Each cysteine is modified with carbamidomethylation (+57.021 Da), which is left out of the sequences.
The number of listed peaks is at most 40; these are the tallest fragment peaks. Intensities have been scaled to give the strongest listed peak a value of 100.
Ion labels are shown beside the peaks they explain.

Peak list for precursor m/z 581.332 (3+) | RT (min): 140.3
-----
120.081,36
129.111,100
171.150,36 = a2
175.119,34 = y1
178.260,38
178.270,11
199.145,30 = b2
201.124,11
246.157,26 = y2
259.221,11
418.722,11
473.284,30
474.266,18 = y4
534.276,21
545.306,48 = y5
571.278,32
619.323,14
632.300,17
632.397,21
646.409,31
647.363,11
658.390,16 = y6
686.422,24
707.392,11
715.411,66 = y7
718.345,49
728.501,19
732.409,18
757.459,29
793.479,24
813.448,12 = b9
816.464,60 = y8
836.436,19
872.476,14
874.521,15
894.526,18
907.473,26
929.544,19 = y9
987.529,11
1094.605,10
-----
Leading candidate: VVLTGGASQLTGLAEVAR (99%)
Modifications: none
Formula: C75H132N22O25
Matched intensity: 35%
Bond coverage: 9 of 17
Source protein: Cell division protein FtsA (ftsA, Q2K6C7)
Location: 353-370
Taxon: Rhizobium etli
Precursor neutral mass: 1740.974 Da

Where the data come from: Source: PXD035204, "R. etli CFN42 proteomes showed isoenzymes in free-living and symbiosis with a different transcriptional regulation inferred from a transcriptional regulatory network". Biological source: Rhizobium etli CFN 42. Sample conditions: strain: CFN42; material: free-living cells; setting: free-living culture; time: 6 h growth; medium: minimal medium with ammonium chloride and succinate. Digested with trypsin. Mass spectrometer LTQ, fragmentation HCD.